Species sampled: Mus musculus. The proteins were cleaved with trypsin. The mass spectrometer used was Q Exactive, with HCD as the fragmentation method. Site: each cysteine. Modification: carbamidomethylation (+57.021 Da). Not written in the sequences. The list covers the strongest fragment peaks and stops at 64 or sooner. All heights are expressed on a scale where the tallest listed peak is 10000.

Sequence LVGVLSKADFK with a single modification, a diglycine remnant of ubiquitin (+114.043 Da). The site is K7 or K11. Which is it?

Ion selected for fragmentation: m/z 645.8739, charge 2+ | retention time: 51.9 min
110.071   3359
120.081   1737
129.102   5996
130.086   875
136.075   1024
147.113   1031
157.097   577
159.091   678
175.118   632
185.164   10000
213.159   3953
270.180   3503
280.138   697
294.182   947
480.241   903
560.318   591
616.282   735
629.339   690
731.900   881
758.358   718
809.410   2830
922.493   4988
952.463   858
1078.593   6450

The observation of y1 at 147.113, y2 at 294.182 and y4 at 480.241 is consistent with K7 and inconsistent with K11. Modification site K7, peptide LVGVLSK(+114.04)ADFK.

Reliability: near certain
Peaks accounted for: {"185.164": "a2", "1078.593": "y9", "129.102": "y1-H2O", "922.493": "y7", "213.159": "b2", "270.180": "b3", "809.410": "y6", "120.081": "imm(F)", "147.113": "y1", "294.182": "y2", "480.241": "y4", "130.086": "y1-NH3", "157.097": "internal VG"}